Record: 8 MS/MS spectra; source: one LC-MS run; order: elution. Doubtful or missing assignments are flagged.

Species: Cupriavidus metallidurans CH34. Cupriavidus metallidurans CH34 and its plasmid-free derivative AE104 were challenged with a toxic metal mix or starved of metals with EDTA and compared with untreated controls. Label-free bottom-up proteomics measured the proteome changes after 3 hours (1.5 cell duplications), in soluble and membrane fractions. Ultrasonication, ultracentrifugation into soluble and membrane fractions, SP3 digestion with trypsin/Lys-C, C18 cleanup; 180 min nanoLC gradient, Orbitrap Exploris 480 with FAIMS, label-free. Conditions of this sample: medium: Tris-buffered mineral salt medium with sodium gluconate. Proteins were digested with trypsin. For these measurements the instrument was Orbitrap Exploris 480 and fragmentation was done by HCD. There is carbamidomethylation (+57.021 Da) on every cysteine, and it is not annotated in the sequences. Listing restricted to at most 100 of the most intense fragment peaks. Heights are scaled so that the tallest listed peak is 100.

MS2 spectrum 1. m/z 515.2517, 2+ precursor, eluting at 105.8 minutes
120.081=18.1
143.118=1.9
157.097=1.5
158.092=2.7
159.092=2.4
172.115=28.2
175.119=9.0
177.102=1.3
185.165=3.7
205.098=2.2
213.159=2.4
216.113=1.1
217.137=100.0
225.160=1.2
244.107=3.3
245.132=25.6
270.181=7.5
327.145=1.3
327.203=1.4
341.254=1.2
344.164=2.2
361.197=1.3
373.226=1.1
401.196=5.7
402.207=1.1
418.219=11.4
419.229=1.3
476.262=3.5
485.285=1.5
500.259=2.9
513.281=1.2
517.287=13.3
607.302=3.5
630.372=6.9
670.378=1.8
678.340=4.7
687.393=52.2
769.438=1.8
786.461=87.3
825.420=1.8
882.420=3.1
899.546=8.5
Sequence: FGFAMGPFR
How sure: fairly high, 90%
Other contenders: n/a
Annotated peaks: [(175.119, "y1"), (476.262, "y4"), (607.302, "y5"), (678.340, "y6"), (205.098, "b2"), (158.092, "y1-NH3"), (177.102, "a2"), (120.081, "imm F")]
Probably mixed in: MIVGLVGWR (2+), giving b2 245.132, y2 361.197, y3 418.219, y4 517.287, y5 630.372, y6 687.393, y7 786.461, y8 899.546

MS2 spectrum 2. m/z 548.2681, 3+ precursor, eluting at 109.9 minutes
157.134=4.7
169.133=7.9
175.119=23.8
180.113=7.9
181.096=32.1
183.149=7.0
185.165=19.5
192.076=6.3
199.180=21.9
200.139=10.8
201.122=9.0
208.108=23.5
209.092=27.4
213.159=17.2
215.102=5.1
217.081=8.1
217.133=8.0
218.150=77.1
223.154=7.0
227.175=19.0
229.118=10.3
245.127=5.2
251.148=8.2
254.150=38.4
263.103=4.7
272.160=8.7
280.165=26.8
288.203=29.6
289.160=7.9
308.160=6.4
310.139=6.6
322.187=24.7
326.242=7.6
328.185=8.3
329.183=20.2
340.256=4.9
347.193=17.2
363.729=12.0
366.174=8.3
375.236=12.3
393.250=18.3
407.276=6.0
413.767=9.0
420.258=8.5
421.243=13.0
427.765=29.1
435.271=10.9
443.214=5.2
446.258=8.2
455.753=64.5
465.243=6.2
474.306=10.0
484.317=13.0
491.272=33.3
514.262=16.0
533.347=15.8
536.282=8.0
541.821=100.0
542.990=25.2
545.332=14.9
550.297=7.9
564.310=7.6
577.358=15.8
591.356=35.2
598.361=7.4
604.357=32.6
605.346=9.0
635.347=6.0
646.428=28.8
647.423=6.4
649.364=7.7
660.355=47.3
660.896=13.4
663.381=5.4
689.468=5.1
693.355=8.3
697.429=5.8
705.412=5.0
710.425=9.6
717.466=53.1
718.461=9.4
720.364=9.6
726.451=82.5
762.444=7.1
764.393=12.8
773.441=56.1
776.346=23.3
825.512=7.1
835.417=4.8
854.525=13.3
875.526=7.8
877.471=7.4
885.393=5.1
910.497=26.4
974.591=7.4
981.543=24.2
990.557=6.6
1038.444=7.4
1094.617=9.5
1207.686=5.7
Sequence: RLEDFDFDMVSIR
How sure: fairly high, 90%
Other contenders: n/a
Annotated peaks: [(175.119, "y1"), (288.203, "y2"), (375.236, "y3"), (474.306, "y4"), (605.346, "y5"), (720.364, "y6"), (514.262, "b4"), (776.346, "b6"), (1038.444, "b8")]
Probably mixed in: QPVLLLAHIDVVEAK (3+), giving y2 218.150, y3 347.193, y4 446.258, y5 545.332, y6 660.355, y7 773.441, y8 910.497, y10 1094.617

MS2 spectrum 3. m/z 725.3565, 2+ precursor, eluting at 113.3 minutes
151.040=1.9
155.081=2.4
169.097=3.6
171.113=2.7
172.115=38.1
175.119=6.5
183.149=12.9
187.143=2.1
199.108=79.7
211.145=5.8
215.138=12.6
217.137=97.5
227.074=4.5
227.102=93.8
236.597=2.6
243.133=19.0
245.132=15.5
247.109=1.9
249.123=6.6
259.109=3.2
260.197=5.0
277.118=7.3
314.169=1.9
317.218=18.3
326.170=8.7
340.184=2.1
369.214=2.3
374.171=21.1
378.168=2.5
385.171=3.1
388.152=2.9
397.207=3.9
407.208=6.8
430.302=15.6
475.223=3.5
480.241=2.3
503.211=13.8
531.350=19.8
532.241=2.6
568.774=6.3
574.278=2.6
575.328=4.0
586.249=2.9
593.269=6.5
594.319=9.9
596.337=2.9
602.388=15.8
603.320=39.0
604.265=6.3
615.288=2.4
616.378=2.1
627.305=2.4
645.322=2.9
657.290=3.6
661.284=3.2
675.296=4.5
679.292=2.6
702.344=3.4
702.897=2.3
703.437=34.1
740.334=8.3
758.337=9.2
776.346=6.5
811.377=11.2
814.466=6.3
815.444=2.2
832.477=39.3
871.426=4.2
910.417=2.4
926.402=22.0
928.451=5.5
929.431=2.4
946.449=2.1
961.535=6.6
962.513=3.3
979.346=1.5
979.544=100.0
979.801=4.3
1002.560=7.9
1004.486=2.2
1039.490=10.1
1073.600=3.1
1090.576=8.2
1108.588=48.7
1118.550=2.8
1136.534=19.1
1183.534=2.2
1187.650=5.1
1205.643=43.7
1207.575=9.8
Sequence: LEAPLDAFADTMR
How sure: fairly high, 90%
Other contenders: n/a
Annotated peaks: [(175.119, "y1"), (407.208, "y3"), (593.269, "y5"), (740.334, "y6"), (811.377, "y7"), (926.402, "y8"), (1039.490, "y9"), (1136.534, "y10"), (568.774, "y10(2+)"), (1207.575, "y11"), (243.133, "b2"), (314.169, "b3"), (215.138, "a2")]
Probably mixed in: MLPEFETATLGLK (2+), giving b2 245.132, y2 260.197, y3 317.218, y4 430.302, y5 531.350, y6 602.388, y7 703.437, y8 832.477, y9 979.544, y10 1108.588, y11 1205.643

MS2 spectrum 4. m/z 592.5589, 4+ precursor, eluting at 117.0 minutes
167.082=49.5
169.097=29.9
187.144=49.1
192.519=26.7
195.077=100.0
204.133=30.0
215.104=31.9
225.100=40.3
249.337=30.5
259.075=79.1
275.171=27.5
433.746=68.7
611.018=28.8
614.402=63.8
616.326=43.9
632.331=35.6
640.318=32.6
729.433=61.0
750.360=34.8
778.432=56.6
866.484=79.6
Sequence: EM[Oxidation]IDAVHSYGGIVLHDVINIR
How sure: low, 60%
Other contenders: n/a
Annotated peaks: [(614.402, "y5"), (866.484, "y7"), (433.746, "y7(2+)"), (778.432, "y14(2+)"), (259.075, "b2-H2O"), (215.104, "int DV"), (225.100, "int HS")]

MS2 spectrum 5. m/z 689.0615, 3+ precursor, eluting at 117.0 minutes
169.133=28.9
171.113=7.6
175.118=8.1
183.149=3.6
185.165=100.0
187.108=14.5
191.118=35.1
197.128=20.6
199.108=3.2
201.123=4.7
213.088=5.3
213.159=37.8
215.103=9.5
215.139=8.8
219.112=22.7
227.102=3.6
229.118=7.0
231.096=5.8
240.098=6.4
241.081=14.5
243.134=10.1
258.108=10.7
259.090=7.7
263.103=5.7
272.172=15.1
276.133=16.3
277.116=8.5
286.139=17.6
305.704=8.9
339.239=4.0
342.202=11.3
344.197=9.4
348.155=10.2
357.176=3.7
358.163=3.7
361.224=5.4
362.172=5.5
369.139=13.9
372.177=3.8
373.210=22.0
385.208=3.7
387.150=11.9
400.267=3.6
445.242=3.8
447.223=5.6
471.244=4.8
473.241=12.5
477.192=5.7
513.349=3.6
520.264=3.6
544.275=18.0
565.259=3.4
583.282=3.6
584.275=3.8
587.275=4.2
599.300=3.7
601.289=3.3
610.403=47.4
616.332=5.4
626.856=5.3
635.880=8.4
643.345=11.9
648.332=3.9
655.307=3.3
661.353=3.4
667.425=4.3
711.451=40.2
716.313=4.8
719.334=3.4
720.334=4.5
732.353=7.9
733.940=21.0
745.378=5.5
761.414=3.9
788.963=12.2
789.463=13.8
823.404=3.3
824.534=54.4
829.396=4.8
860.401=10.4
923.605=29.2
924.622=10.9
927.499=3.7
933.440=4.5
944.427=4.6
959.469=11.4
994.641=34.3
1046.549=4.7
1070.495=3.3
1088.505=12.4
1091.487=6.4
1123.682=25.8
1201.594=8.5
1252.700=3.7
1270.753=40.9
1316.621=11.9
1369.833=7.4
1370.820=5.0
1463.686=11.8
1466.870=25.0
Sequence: VIEEQPVFEAVITPLKPR
How sure: high, 99%
Other contenders: n/a
Annotated peaks: [(175.118, "y1"), (272.172, "y2"), (400.267, "y3"), (513.349, "y4"), (610.403, "y5"), (305.704, "y5(2+)"), (711.451, "y6"), (824.534, "y7"), (923.605, "y8"), (994.641, "y9"), (1123.682, "y10"), (1270.753, "y11"), (635.880, "y11(2+)"), (1466.870, "y13"), (733.940, "y13(2+)"), (213.159, "b2"), (342.202, "b3"), (471.244, "b4"), (599.300, "b5"), (788.963, "y14-H2O(2+)"), (789.463, "y14-NH3(2+)"), (185.165, "a2"), (169.133, "int PV-CO"), (171.113, "int AV"), (197.128, "int PV"), (199.108, "int TP"), (215.139, "int IT"), (231.096, "int EE-CO"), (240.098, "int EQ-H2O"), (241.081, "int EE-H2O"), (243.134, "int IE"), (258.108, "int EQ"), (259.090, "int EE"), (277.116, "int FE"), (339.239, "int PLK"), (344.197, "int PVF"), (348.155, "int FEA"), (369.139, "int EEQ-H2O"), (372.177, "int IEE"), (387.150, "int EEQ"), (447.223, "int VFEA"), (473.241, "int PVFE"), (544.275, "int PVFEA"), (643.345, "int PVFEAV")]
Probably mixed in: FAGIDVFDIEVDEKDPEK (3+), giving b2 219.112, b3 276.133, y3 373.210, y5 616.332, y7 860.401, y8 959.469, y9 1088.505, y10 1201.594, y11 1316.621, y12 1463.686

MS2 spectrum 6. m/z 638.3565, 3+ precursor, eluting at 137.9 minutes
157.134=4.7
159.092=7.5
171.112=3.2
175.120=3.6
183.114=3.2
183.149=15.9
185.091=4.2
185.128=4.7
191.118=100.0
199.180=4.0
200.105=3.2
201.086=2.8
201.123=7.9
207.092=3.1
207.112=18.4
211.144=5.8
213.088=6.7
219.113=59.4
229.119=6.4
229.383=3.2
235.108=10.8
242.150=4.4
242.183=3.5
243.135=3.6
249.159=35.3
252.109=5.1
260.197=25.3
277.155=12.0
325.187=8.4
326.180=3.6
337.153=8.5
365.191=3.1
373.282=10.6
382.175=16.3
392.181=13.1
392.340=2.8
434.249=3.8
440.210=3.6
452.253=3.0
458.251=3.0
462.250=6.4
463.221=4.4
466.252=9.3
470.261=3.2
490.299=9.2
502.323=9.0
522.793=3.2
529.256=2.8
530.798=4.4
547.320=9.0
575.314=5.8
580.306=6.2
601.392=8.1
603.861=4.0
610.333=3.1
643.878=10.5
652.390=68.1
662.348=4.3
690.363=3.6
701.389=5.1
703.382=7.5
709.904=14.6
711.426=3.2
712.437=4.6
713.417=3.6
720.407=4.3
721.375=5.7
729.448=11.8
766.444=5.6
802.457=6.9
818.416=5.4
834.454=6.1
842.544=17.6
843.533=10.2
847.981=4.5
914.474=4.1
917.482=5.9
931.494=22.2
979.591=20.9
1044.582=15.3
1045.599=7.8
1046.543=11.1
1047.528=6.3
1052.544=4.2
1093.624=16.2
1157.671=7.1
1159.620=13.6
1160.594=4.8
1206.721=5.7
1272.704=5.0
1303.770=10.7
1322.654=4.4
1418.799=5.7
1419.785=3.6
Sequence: FAYLDPLNHLQVELLK
How sure: high, 99%
Other contenders: n/a
Annotated peaks: [(260.197, "y2"), (373.282, "y3"), (502.323, "y4"), (601.392, "y5"), (729.448, "y6"), (979.591, "y8"), (490.299, "y8(2+)"), (1093.624, "y9"), (547.320, "y9(2+)"), (1206.721, "y10"), (603.861, "y10(2+)"), (1303.770, "y11"), (652.390, "y11(2+)"), (1418.799, "y12"), (709.904, "y12(2+)"), (766.444, "y13(2+)"), (847.981, "y14(2+)"), (219.113, "b2"), (382.175, "b3"), (643.878, "y11-NH3(2+)"), (701.389, "y12-NH3(2+)"), (191.118, "a2"), (183.149, "int PL-CO"), (185.091, "int DP-CO"), (201.123, "int LD-CO"), (207.112, "int AY-CO"), (211.144, "int PL"), (213.088, "int DP"), (229.119, "int LD"), (235.108, "int AY"), (242.150, "int LQ"), (243.135, "int EL"), (249.159, "int YL-CO"), (252.109, "int NH"), (277.155, "int YL"), (325.187, "int PLN"), (365.191, "int LNH"), (392.181, "int YLD"), (440.210, "int DPLN"), (463.221, "int AYLD"), (470.261, "int LQVE")]

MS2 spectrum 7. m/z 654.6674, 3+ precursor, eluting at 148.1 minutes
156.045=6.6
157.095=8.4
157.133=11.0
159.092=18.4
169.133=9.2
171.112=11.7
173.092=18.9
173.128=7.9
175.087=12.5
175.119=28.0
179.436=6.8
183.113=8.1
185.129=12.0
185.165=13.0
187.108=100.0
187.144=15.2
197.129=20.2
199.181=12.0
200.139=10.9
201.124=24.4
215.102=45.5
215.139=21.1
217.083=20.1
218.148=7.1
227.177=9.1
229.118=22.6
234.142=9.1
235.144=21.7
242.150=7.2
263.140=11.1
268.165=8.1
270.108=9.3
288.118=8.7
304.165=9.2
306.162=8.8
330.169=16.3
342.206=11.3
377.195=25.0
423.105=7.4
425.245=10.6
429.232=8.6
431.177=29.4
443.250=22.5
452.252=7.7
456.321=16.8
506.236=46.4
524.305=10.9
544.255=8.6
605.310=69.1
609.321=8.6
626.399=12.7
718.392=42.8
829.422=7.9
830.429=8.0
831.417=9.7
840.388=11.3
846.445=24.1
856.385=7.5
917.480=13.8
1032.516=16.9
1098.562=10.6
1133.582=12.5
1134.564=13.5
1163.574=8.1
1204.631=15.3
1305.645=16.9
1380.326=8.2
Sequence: DVTDILTATDAQLVEAMR
How sure: high, 99%
Other contenders: n/a
Annotated peaks: [(175.119, "y1"), (306.162, "y2"), (377.195, "y3"), (506.236, "y4"), (605.310, "y5"), (718.392, "y6"), (846.445, "y7"), (917.480, "y8"), (1032.516, "y9"), (1133.582, "y10"), (1305.645, "y12"), (215.102, "b2"), (431.177, "b4"), (544.255, "b5"), (829.422, "b8"), (187.108, "a2"), (173.092, "int TA"), (173.128, "int VT-CO"), (183.113, "int VT-H2O"), (187.144, "int LT-CO"), (197.129, "int LT-H2O"), (199.181, "int IL-CO"), (201.124, "int VT"), (215.139, "int LT"), (217.083, "int TD"), (227.177, "int IL"), (229.118, "int DI"), (242.150, "int QL"), (270.108, "int ATD-H2O"), (288.118, "int ATD"), (429.232, "int VTDI"), (443.250, "int TDIL"), (830.429, "b8+i")]

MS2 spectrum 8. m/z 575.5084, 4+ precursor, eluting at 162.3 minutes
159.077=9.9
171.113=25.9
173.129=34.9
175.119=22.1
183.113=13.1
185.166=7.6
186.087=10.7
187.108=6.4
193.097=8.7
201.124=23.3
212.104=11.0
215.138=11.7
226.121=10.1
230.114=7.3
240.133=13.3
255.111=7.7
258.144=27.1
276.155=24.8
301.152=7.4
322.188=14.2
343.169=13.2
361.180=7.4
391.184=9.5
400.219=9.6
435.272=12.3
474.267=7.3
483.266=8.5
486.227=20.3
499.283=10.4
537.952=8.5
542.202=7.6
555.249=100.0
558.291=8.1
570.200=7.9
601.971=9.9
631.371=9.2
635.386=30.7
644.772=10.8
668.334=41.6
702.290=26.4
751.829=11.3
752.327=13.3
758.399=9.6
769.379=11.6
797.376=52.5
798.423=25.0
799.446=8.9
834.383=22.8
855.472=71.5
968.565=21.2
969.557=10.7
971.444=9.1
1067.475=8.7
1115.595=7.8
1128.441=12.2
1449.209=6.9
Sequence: DRAPDLEVDGEMHGDSALDEK
How sure: high, 99%
Other contenders: n/a
Annotated peaks: [(276.155, "y2"), (391.184, "y3"), (834.383, "y8"), (971.444, "y9"), (486.227, "y9(2+)"), (644.772, "y12(2+)"), (702.290, "y13(2+)"), (751.829, "y14(2+)"), (343.169, "b3"), (555.249, "b5"), (668.334, "b6"), (797.376, "b7"), (258.144, "y2-H2O"), (255.111, "b2-NH3"), (212.104, "b4-NH3(2+)"), (769.379, "a7"), (159.077, "int SA"), (752.327, "y14(2+)+i")]